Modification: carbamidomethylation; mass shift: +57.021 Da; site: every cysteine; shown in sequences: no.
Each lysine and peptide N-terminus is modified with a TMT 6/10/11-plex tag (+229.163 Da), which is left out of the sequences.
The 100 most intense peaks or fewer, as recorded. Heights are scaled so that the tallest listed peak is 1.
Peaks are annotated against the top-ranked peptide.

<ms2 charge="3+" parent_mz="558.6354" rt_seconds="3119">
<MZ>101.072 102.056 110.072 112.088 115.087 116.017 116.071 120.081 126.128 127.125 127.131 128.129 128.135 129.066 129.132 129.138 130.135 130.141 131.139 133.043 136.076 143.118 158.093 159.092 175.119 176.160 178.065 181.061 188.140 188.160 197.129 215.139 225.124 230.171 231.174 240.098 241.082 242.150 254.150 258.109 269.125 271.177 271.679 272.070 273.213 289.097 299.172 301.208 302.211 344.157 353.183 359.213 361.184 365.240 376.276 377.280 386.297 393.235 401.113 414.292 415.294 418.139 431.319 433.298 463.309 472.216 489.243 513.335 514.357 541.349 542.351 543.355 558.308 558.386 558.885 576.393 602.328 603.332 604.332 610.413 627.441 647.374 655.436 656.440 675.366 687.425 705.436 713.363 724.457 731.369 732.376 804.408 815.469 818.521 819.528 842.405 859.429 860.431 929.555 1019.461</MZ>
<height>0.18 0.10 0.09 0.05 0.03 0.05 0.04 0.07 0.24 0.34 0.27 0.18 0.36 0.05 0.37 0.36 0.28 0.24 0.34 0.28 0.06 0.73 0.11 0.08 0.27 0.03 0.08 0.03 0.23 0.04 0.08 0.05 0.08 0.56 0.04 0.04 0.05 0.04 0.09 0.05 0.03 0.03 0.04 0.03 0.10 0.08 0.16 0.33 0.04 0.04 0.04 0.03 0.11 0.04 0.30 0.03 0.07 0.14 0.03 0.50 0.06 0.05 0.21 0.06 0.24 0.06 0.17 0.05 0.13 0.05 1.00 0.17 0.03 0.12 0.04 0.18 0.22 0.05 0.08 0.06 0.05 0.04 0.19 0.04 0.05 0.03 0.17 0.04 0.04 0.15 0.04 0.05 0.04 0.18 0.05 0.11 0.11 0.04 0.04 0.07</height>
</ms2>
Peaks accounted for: 101.07 is Q immonium, 102.06 is E immonium, 112.09 is R-NH3 immonium, 126.13 is reporter ion, 127.13 is reporter ion, 127.13 is reporter ion, 128.13 is reporter ion, 128.14 is reporter ion, 129.13 is reporter ion, 129.14 is reporter ion, 130.14 is reporter ion, 130.14 is reporter ion, 131.14 is reporter ion, 133.04 is C(cam) immonium, 158.09 is y1-NH3, 175.12 is y1, 230.17 is whole tag, 231.17 is whole tag iso1, 273.21 is a1, 299.17 is IQG internal, 301.21 is b1, 302.21 is b1 iso1, 344.16 is y3-NH3, 361.18 is y3, 386.30 is a2, 414.29 is b2, 415.29 is b2 iso1, 418.14 is CQE internal, 472.22 is y4-NH3, 489.24 is y4, 514.36 is a3, 542.35 is b3, 543.36 is b3 iso1, 602.33 is y5, 603.33 is y5 iso1, 627.44 is a4, 655.44 is b4, 656.44 is b4 iso1, 713.36 is y6-H2O, 731.37 is y6, 732.38 is y6 iso1, 815.47 is b5, 842.41 is y7-NH3, 859.43 is y7, 860.43 is y7 iso1, 1019.46 is y8
First choice: ALQICQEIQGER (0.99)
Modifications: only the fixed ones
Molecular formula: C67[13C]4H121N20[15N]O23S
Precursor error: +4.4 ppm
Matched intensity: 65%
Backbone bonds with an ion: 10 of 11
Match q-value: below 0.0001
Protein's organism: Mus musculus
Neutral mass: 1672.884 Da

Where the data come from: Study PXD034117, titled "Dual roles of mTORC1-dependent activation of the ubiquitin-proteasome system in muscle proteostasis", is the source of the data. Taxon: Mus musculus. Conditions of this sample: material: skeletal muscle. Protease: trypsin. The experiment used Q Exactive HF as its mass spectrometer.